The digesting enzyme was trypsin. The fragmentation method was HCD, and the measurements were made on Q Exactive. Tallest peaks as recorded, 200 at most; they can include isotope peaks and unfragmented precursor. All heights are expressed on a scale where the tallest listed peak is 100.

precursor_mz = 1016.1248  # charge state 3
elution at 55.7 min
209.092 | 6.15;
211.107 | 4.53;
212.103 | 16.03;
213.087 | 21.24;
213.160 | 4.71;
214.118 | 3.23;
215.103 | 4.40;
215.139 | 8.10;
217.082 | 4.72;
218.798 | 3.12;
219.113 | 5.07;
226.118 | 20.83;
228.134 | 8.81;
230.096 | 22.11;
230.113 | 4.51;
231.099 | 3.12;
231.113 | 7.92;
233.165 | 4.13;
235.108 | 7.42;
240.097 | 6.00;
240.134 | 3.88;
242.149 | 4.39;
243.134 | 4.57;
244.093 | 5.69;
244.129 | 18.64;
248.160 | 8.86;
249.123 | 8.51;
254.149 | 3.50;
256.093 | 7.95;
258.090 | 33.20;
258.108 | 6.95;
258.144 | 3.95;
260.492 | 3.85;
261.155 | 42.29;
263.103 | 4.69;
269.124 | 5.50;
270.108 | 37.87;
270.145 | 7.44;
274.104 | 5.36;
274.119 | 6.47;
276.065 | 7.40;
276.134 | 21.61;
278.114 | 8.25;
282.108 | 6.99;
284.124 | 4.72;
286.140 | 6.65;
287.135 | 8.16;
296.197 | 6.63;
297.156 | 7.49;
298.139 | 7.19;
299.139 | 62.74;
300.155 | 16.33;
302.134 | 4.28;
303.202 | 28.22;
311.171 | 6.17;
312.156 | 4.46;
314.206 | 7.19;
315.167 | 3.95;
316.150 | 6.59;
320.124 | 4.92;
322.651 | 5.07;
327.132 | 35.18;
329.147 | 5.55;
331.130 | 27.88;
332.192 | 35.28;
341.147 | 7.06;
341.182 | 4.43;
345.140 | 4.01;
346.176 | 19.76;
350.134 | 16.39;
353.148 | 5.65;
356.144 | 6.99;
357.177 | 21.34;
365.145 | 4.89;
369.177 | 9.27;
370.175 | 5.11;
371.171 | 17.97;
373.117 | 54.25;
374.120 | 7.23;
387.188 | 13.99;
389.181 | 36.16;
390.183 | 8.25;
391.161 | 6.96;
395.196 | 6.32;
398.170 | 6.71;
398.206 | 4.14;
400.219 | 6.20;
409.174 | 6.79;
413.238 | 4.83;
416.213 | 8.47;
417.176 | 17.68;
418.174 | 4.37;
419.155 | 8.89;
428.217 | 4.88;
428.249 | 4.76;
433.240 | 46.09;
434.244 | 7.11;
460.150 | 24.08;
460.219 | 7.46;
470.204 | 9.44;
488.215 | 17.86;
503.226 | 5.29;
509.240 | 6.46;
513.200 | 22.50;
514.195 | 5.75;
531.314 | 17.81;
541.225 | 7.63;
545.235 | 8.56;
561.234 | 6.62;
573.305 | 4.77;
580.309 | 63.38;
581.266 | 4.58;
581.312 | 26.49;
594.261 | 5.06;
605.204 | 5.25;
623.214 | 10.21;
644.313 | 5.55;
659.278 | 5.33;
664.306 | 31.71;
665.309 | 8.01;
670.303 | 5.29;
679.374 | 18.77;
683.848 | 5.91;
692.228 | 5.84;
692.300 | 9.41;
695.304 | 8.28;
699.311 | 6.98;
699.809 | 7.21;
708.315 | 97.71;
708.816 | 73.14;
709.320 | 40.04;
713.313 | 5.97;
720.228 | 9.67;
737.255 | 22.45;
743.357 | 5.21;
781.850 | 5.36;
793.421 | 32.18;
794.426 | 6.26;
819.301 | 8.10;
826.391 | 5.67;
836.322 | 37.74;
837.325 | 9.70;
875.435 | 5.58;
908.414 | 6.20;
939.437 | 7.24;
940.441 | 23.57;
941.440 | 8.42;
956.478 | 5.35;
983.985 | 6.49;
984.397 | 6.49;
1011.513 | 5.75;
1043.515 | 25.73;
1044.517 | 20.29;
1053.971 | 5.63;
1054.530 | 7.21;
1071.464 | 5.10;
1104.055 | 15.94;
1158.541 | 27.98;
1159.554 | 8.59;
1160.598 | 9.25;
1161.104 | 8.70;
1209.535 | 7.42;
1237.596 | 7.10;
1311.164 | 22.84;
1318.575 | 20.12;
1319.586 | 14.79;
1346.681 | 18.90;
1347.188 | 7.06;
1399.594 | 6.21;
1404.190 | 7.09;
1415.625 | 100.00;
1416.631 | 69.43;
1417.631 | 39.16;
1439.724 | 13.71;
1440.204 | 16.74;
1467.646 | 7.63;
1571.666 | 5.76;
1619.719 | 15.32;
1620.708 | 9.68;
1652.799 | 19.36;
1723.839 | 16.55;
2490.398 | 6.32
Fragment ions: 212.10 internal NP; 213.09 internal PD; 214.12 internal NV; 219.11 internal FA; 228.13 internal LN; 230.10 internal PC(cam)-CO; 231.10 internal PC(cam)-CO isotope; 231.11 internal FT-H2O; 235.11 internal YA; 244.13 y2-NH3; 249.12 internal FT; 256.09 internal ADS-H2O; 258.09 internal PC(cam); 261.16 y2; 269.12 internal TAN-H2O; 270.11 internal PDG; 274.10 internal ADS; 276.07 internal C(cam)D; 276.13 internal GFA; 278.11 internal YN; 287.14 internal TAN; 296.20 internal SIL-H2O; 298.14 internal DSI-H2O; 299.14 a2; 314.21 internal SIL; 315.17 y3-NH3; 316.15 internal DSI; 320.12 internal DGF; 327.13 b2; 332.19 y3; 350.13 internal YAD; 365.15 internal SYN; 370.18 a3; 373.12 internal PC(cam)D; 374.12 internal PC(cam)D isotope; 387.19 internal ADSI; 391.16 internal DGFA; 398.17 b3; 416.21 y4-NH3; 417.18 internal PDGF; 428.25 internal SILN; 433.24 y4; 434.24 y4 isotope; 460.15 internal PC(cam)DS; 488.22 internal PDGFA; 513.20 b4; 545.24 internal PDGFAG; 580.31 y5; 581.31 y5 isotope; 623.21 internal PC(cam)DSY; 679.37 y6; 695.30 b6-H2O; 699.31 y12-H2O++; 699.81 y12-NH3++; 708.32 y12++; 708.82 y12++ isotope; 709.32 y12++ 2nd isotope; 713.31 b6; 737.26 internal PC(cam)DSYN; 781.85 y13++; 793.42 y7; 794.43 y7 isotope; 826.39 b7; 940.44 b8; 941.44 b8 isotope; 956.48 y8; 1043.52 y9; 1044.52 y9 isotope; 1053.97 y19++; 1158.54 y10; 1159.55 y10 isotope; 1209.54 b11; 1318.58 y11; 1319.59 y11 isotope; 1415.63 y12; 1416.63 y12 isotope; 1417.63 y12 2nd isotope; 1467.65 b14-NH3; 1619.72 y14; 1620.71 y14 isotope
Assignment: YYADSILNPDGFAGFPC(cam)DSYNVFTANK
P(correct): 0.99
Could also be: nothing close
Calculated mass: 3045.3491 Da
Intensity explained: 63%
Bonds covered: 20 of 26
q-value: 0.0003
Order not shown by the fragments: S5-I6, P9-G11, F12-A13, N26-K27